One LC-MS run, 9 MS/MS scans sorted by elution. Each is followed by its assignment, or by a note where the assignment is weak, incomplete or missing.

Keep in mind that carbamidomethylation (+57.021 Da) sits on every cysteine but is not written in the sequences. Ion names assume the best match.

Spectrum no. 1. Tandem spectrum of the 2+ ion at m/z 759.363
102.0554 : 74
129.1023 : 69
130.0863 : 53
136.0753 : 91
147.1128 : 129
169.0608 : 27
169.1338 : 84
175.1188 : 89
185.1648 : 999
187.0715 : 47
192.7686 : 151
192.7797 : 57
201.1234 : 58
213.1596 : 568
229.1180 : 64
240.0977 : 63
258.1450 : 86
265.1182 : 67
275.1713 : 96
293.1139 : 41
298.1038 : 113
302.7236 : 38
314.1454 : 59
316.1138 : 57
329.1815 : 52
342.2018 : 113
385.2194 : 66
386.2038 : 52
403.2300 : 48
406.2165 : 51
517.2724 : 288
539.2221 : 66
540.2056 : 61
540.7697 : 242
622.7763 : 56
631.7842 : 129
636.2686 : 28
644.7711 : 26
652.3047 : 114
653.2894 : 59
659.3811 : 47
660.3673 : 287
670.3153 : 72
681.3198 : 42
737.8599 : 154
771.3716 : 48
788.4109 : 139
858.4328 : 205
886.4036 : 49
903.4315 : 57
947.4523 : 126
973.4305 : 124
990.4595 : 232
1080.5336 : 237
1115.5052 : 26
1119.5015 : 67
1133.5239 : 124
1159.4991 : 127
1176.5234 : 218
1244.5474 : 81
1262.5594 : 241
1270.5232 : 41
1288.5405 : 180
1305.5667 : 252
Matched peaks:
mz,ion
102.0554,imm E
129.1023,y1-H2O
130.0863,y1-NH3
147.1128,y1
169.0608,internal-EG-H2O
185.1648,a2
187.0715,internal-EG
201.1234,internal-VE-CO
213.1596,b2
229.1180,internal-VE
258.1450,y2-NH3
275.1713,y2
298.1038,internal-EGE-H2O
316.1138,internal-EGE
342.2018,b3
385.2194,y3-H2O
386.2038,y3-NH3
403.2300,y3
644.7711,y11-NH3²⁺
653.2894,y11²⁺
771.3716,y6-NH3
886.4036,y7-NH3
903.4315,y7
973.4305,y8-NH3
990.4595,y8
1115.5052,b10
1119.5015,y9
1159.4991,y10-NH3
1176.5234,y10
1288.5405,y11-NH3
1305.5667,y11
Candidates:
- LVEGESDNRN[+0.9840]QQK (firm)
Formula: C60H100N20O26

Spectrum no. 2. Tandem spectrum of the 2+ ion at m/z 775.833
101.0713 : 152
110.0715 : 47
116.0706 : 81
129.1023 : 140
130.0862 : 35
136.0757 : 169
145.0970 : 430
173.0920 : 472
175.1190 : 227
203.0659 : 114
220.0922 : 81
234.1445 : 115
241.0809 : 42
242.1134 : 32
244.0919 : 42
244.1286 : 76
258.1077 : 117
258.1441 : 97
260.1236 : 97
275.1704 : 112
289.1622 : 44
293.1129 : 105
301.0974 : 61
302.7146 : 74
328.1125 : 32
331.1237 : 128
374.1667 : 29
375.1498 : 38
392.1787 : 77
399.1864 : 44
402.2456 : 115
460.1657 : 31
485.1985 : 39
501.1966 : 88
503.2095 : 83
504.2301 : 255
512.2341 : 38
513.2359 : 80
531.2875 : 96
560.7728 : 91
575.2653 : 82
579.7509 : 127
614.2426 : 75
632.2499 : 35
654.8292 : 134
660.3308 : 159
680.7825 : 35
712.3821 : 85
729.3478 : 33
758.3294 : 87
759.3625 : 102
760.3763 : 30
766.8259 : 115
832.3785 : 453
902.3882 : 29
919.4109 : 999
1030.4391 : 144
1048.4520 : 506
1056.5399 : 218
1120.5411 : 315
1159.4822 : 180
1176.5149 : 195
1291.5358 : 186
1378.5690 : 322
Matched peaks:
mz,ion
101.0713,imm Q
145.0970,a2
173.0920,b2
175.1190,y1
203.0659,internal-SD
242.1134,b3-H2O
244.0919,internal-DQ
258.1077,internal-QE
260.1236,b3
289.1622,y2
331.1237,internal-SDQ
375.1498,b4
402.2456,y3
460.1657,internal-SDQE
485.1985,b5-H2O
503.2095,b5
531.2875,y4
579.7509,y10-H2O²⁺
614.2426,b6-H2O
632.2499,b6
660.3308,y5
680.7825,y12-H2O²⁺
758.3294,y6-NH3
766.8259,parent-H2O²⁺
832.3785,y7
902.3882,y8-NH3
919.4109,y8
1030.4391,y9-H2O
1048.4520,y9
1159.4822,y10-NH3
1176.5149,y10
1291.5358,y11
1378.5690,y12
Candidates:
- TASDQESGDEELNR (firm)
Formula: C59H95N19O30

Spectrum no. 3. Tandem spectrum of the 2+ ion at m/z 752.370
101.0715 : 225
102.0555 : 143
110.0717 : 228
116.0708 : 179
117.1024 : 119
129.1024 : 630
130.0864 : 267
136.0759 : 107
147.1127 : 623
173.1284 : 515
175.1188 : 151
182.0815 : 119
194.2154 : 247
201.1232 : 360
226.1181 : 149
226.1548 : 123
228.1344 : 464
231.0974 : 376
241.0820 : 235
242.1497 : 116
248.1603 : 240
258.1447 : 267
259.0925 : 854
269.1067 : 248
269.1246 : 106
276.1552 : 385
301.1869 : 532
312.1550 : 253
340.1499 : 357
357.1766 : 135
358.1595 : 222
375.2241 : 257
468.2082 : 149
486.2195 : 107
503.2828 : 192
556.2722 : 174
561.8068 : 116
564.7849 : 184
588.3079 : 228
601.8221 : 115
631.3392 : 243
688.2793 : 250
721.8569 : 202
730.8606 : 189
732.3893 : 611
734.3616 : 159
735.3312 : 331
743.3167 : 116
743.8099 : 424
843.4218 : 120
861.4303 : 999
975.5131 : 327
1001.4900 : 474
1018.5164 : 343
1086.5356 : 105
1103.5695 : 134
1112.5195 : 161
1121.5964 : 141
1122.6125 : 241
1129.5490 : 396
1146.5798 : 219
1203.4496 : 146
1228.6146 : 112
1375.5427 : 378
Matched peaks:
mz,ion
101.0715,imm Q
102.0555,a1
129.1024,y1-H2O
130.0864,y1-NH3
147.1127,y1
228.1344,internal-VQ
231.0974,a2
241.0820,b2-H2O
258.1447,y2-H2O
259.0925,b2
276.1552,y2
340.1499,b3-H2O
357.1766,internal-EVQ
358.1595,b3
375.2241,y3
468.2082,b4-H2O
486.2195,b4
503.2828,y4
564.7849,y9-H2O²⁺
631.3392,y5
732.3893,y6
843.4218,y7-H2O
861.4303,y7
1001.4900,y8-NH3
1018.5164,y8
1129.5490,y9-NH3
1146.5798,y9
1228.6146,y10-NH3
Candidates:
- EEVQR[+0.9840]ETQQVEK (firm)
Formula: C61H102N18O26

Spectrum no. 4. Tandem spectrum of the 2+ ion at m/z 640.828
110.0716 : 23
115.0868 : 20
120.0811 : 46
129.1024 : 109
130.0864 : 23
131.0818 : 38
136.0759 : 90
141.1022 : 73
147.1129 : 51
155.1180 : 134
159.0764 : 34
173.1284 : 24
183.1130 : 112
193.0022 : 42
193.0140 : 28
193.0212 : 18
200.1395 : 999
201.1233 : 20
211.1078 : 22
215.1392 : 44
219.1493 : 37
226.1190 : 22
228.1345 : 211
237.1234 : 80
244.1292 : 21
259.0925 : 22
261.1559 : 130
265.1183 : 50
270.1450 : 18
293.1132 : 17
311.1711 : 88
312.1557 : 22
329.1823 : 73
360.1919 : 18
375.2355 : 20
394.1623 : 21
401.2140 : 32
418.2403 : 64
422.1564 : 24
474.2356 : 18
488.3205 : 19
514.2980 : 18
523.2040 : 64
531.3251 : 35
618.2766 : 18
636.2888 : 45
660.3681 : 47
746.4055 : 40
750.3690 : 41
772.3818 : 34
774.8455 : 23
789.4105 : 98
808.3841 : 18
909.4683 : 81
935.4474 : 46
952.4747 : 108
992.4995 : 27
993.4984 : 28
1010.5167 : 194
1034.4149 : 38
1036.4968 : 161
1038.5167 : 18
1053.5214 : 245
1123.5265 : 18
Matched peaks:
mz,ion
129.1024,y1-H2O
130.0864,y1-NH3
136.0759,imm Y
147.1129,y1
200.1395,a2
211.1078,b2-NH3
215.1392,internal-IT
228.1345,b2
237.1234,internal-TY-CO
244.1292,y2-H2O
259.0925,internal-EE
265.1183,internal-TY
293.1132,internal-YE
311.1711,b3-H2O
312.1557,b3-NH3
329.1823,b3
394.1623,internal-TYE
401.2140,y3-NH3
418.2403,y3
422.1564,internal-YEE
474.2356,b4-H2O
514.2980,y4-NH3
523.2040,internal-TYEE
531.3251,y4
660.3681,y5
772.3818,y6-NH3
789.4105,y6
935.4474,y7-NH3
952.4747,y7
1036.4968,y8-NH3
1053.5214,y8
Candidates:
- NITYEELRN[+0.9840]K (firm)
Formula: C55H89N15O20

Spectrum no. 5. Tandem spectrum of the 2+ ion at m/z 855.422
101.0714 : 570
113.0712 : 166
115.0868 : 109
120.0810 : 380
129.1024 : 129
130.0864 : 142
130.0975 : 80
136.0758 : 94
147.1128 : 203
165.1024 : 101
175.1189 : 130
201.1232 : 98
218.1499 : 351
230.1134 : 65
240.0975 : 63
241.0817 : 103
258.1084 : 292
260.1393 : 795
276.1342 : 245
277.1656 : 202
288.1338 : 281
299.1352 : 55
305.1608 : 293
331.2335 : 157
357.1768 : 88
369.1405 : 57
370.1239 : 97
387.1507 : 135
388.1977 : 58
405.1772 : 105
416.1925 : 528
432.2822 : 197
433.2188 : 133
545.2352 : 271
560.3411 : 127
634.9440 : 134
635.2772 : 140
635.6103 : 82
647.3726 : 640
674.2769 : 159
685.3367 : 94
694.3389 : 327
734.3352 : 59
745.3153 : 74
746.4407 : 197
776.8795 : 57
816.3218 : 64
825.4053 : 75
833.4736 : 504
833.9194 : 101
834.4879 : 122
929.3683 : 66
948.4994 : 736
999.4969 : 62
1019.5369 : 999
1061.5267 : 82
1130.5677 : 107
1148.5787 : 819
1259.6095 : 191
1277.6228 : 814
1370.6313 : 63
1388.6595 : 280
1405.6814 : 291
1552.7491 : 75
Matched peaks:
mz,ion
101.0714,imm Q
120.0810,imm F
129.1024,y1-H2O
130.0864,y1-NH3
130.0975,a1
147.1128,y1
201.1232,y2-NH3
218.1499,y2
230.1134,internal-QT
240.0975,internal-QE-H2O
258.1084,internal-QE
276.1342,internal-FQ
277.1656,a2
288.1338,b2-NH3
305.1608,b2
331.2335,y3
369.1405,internal-QEE-H2O
387.1507,internal-QEE
405.1772,internal-FQE
416.1925,b3-NH3
432.2822,y4
433.2188,b3
545.2352,b4-NH3
560.3411,y5
647.3726,y6
674.2769,b5-NH3
694.3389,y13-H2O²⁺
745.3153,b6-NH3
746.4407,y7
776.8795,y14²⁺
833.4736,y8
948.4994,y9
1019.5369,y10
1130.5677,y11-H2O
1148.5787,y11
1259.6095,y12-H2O
1277.6228,y12
1388.6595,y13-NH3
1405.6814,y13
1552.7491,y14
Candidates:
- R[+0.9840]FQEEADSVSQTLAK (firm)
Formula: C72H116N20O28

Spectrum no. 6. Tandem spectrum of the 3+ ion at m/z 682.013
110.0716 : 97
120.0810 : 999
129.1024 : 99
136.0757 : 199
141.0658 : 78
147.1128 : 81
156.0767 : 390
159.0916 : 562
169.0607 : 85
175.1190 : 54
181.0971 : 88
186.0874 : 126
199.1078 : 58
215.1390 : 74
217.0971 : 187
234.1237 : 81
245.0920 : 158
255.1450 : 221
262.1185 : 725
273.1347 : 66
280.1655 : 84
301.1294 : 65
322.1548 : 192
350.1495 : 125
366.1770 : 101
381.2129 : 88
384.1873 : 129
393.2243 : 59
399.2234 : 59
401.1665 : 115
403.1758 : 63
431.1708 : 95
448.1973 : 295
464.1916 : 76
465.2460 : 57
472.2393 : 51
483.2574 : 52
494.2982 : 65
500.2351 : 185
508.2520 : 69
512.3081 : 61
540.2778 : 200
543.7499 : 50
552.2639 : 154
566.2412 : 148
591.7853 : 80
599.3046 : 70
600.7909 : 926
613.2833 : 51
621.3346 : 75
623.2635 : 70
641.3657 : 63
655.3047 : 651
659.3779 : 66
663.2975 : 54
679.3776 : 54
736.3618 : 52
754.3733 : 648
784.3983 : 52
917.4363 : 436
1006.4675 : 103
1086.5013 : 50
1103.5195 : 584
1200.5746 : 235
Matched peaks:
mz,ion
120.0810,imm F
129.1024,y1-H2O
147.1128,y1
169.0607,b2-NH3
186.0874,b2
255.1450,a3
366.1770,b4-H2O
384.1873,b4
399.2234,internal-PTVT
401.1665,internal-PSSE
465.2460,b5-H2O
483.2574,b5
500.2351,internal-EELQ
512.3081,internal-PTVTL
543.7499,y10-NH3²⁺
552.2639,y10²⁺
591.7853,y11-H2O²⁺
600.7909,y11²⁺
659.3779,internal-PTVTLF
679.3776,b7-H2O
1006.4675,y9
1086.5013,y10-NH3
1103.5195,y10
1200.5746,y11
Candidates:
- ANPTVTLFPPSSEELQAN[+0.9840]K (tentative)
- ANPTVTLFPPSSEELQ[+0.9840]ANK (speculative)
Further peaks fit a co-eluting peptide: FNWYVDGVEVH (2+, m/z 682.82): y1 156.0767, b2 262.1185, b3 448.1973, y5 540.2778, y6 655.3047, y7 754.3733, y8 917.4363

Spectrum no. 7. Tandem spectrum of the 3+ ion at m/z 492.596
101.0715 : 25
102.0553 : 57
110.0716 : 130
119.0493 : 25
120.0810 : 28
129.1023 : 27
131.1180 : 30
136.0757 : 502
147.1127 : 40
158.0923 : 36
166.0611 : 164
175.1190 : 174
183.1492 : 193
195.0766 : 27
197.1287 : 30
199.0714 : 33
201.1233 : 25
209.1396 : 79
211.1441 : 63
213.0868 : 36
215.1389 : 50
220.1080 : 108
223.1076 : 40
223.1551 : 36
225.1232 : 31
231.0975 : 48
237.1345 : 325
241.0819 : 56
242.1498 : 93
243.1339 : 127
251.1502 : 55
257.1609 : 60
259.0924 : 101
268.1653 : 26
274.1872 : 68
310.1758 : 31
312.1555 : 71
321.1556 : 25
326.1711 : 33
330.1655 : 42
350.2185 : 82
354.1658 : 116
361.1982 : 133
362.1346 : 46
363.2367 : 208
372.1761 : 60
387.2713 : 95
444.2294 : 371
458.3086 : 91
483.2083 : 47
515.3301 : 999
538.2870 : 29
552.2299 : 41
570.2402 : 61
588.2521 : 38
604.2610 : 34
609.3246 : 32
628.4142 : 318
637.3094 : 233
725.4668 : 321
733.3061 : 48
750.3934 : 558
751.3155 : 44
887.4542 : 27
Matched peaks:
mz,ion
102.0553,a1
136.0757,imm Y
158.0923,y1-NH3
175.1190,y1
183.1492,internal-PL-CO
211.1441,internal-PL
215.1389,internal-EL-CO
225.1232,internal-EL-H2O
231.0975,a2
241.0819,b2-H2O
242.1498,internal-LGA
243.1339,internal-EL
257.1609,y2-NH3
259.0924,b2
268.1653,internal-PLG
274.1872,y2
312.1555,internal-LES-H2O
330.1655,internal-LES
354.1658,b3-H2O
363.2367,y7²⁺
372.1761,b3
387.2713,y3
458.3086,y4
483.2083,b4-H2O
515.3301,y5
570.2402,b5-H2O
588.2521,b5
628.4142,y6
725.4668,y7
733.3061,b6-H2O
751.3155,b6
Candidates:
- EELESYPLGAIVR (firm)
Formula: C66H106N16O22

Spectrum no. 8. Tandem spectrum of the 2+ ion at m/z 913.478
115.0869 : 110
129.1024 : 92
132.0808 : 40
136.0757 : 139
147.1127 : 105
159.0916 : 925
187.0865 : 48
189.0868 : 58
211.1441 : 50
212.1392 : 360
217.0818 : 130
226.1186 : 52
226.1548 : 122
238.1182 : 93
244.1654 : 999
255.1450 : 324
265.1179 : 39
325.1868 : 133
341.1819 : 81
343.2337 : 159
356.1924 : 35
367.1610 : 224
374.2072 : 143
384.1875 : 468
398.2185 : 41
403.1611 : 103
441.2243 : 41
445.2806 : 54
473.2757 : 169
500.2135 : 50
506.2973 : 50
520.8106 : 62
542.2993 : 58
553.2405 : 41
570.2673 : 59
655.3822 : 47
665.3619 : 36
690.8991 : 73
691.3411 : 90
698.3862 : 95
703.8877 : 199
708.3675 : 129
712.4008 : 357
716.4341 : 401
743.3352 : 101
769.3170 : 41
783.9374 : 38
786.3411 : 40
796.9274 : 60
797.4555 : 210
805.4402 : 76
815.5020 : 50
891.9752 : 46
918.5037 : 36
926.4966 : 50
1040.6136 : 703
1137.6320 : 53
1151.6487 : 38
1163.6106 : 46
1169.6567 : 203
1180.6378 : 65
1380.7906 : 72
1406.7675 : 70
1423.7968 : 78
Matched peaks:
mz,ion
129.1024,y1-H2O
136.0757,imm Y
147.1127,y1
159.0916,imm W
189.0868,a2
211.1441,internal-PL
217.0818,b2
226.1186,internal-PQ
226.1548,y2-H2O
244.1654,y2
255.1450,internal-PR[+0.9840]
325.1868,internal-PQV
343.2337,y3
374.2072,internal-PLY
384.1875,internal-PR[+0.9840]E
403.1611,b3
441.2243,internal-WPR[+0.9840]
473.2757,internal-VPLY
500.2135,b4
506.2973,y4
520.8106,y9²⁺
570.2673,internal-EWPR[+0.9840]
698.3862,internal-PQVPLY
703.8877,y12-NH3²⁺
708.3675,internal-PR[+0.9840]EPQV
712.4008,y12²⁺
716.4341,y6
769.3170,b6-NH3
786.3411,b6
796.9274,y13-NH3²⁺
805.4402,y13²⁺
815.5020,y7
1040.6136,y9
1151.6487,y10-H2O
1169.6567,y10
1406.7675,y12-NH3
1423.7968,y12
Candidates:
- SEWPR[+0.9840]EPQVPLYVPK (firm)
Formula: C86H128N20O24

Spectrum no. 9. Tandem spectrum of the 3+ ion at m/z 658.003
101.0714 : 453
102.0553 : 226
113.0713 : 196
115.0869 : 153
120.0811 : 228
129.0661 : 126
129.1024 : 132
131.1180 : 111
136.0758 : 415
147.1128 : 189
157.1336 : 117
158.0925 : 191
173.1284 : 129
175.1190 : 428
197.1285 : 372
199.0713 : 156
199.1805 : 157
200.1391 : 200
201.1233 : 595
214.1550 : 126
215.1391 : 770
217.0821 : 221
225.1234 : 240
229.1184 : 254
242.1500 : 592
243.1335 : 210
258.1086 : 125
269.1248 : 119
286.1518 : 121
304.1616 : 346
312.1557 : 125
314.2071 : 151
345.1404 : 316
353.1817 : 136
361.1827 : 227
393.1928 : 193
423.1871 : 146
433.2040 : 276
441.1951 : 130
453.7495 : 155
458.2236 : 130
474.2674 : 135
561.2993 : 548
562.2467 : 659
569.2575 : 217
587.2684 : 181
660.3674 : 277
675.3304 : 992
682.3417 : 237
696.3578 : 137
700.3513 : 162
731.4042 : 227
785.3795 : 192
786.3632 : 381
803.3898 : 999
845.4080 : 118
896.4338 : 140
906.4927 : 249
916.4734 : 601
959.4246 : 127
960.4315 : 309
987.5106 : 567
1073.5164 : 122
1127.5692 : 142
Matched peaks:
mz,ion
101.0714,imm Q
102.0553,a1
158.0925,y1-NH3
173.1284,internal-LS-CO
175.1190,y1
199.0713,internal-SE-H2O
201.1233,internal-LS
214.1550,internal-QI-CO
215.1391,a2
217.0821,internal-SE
225.1234,b2-H2O
242.1500,internal-QI
243.1335,b2
258.1086,internal-EQ
286.1518,y2-H2O
304.1616,y2
312.1557,b3-H2O
345.1404,internal-SEQ
393.1928,y6-H2O²⁺
433.2040,y3
441.1951,b4-H2O
458.2236,internal-LSEQ
562.2467,y4
569.2575,b5-H2O
587.2684,b5
675.3304,y5
682.3417,b6-H2O
700.3513,b6
785.3795,y6-H2O
786.3632,y6-NH3
803.3898,y6
916.4734,y7
987.5106,y8
1127.5692,y9-NH3
Candidates:
- ELSEQIQR[+0.9840]ALQLEEER (firm)
Formula: C82H138N24O32

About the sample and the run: Biological source: Homo sapiens. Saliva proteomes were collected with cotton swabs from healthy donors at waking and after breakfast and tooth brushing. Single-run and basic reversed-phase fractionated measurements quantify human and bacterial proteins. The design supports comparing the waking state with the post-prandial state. Conditions of this sample: material: saliva; clinical group: healthy; fraction: 8. Digest: trypsin. Fragmentation mode: HCD.